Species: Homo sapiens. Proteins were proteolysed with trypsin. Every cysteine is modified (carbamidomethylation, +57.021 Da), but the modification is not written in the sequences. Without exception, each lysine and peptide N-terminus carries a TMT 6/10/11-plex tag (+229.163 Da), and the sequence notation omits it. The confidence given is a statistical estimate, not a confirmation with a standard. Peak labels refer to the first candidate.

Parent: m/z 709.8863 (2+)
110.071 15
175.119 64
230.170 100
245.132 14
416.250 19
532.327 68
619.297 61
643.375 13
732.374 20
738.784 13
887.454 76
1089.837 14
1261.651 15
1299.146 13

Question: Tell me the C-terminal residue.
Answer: Arginine, written R.

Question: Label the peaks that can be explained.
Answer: {"y1 +R": 175.119, "y4 +IML": 532.327, "b1 +W": 416.250, "b3 +LN": 643.375, "b5 +ED": 887.454, "int(IM)": 245.132, "intact tag": 230.170}

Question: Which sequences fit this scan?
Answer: WLNEDIMLR
ID confidence: confident

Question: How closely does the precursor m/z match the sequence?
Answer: m/z (calc) = 709.8868; error = -0.7 ppm.

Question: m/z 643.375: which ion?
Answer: The peak at m/z 643.375 is b3: the first 3 residues (WLN), charge 1+.